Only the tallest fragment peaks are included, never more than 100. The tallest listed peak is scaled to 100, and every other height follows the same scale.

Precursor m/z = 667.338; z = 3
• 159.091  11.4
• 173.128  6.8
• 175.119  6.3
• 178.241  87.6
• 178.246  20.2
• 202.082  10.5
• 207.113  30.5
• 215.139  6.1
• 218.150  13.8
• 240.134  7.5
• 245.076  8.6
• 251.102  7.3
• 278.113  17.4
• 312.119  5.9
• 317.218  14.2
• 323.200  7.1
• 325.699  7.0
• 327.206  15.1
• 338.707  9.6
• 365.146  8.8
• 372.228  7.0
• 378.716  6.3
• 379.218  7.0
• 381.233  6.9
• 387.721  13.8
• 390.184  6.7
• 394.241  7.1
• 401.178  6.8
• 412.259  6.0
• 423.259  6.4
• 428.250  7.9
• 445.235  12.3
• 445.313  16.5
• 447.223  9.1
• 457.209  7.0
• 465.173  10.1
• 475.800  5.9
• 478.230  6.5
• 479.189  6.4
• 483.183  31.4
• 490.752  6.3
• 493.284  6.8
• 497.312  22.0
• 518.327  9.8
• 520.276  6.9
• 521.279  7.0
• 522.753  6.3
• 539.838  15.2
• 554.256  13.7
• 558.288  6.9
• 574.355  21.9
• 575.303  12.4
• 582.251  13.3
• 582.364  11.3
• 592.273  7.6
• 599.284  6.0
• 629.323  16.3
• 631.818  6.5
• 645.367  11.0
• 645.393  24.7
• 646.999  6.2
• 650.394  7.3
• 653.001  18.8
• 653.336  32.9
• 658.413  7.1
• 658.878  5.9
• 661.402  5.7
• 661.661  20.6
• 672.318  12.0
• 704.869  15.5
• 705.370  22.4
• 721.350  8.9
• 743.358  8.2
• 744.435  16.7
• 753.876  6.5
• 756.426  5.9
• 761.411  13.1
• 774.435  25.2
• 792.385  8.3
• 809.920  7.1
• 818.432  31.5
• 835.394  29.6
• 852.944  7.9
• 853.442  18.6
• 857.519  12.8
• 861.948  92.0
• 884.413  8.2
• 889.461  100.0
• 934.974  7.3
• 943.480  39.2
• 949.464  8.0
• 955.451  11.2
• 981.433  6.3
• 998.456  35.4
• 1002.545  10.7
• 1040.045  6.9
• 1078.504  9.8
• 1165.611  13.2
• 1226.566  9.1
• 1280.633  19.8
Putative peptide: (carb)-AYSNIKDYIDEAEKVAK
Reliability: 0.85
Modified residues: carbamylation on the N-terminus
Chemical formula: C88H138N22O31
Matched intensity: 53%
Backbone bonds with an ion: 15 of 16
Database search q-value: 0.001
From protein: Laminin subunit alpha-2 (LAMA2, P24043)
Taxon: Homo sapiens
Measured neutral mass: 1998.992 Da
What each peak is:
  202.082 SN internal
  218.150 y2+
  245.076 DE internal
  251.102 YS internal
  278.113 b2+
  317.218 y3+
  323.200 y6++
  365.146 b3+
  378.716 y7-H2O++
  387.721 y7++
  428.250 AEKV internal
  445.235 y8++
  445.313 y4+
  478.230 YSNI internal
  479.189 b4+
  520.276 IKDY internal
  574.355 y5+
  592.273 b5+
  629.323 y16+++
  631.818 y11-H2O++
  645.393 y6+
  661.661 precursor-NH3+++
  704.869 y12++
  705.370 y12++ iso1
  756.426 y7-H2O+
  761.411 y13++
  774.435 y7+
  809.920 y14-NH3++
  818.432 y14++
  835.394 b7+
  852.944 y15-H2O++
  853.442 y15-NH3++
  861.948 y15++
  889.461 y8+
  934.974 y16-NH3++
  943.480 y16++
  981.433 b8-NH3+
  998.456 b8+
  1002.545 y9+
  1165.611 y10+
  1226.566 b10+
  1280.633 y11+

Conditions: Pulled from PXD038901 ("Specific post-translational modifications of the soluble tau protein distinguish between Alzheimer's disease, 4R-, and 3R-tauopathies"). Species sampled: Homo sapiens. Recorded for this sample: material: post mortem brain cortex. Proteins were digested with trypsin. Instrument: Orbitrap Fusion Lumos; fragmentation: HCD.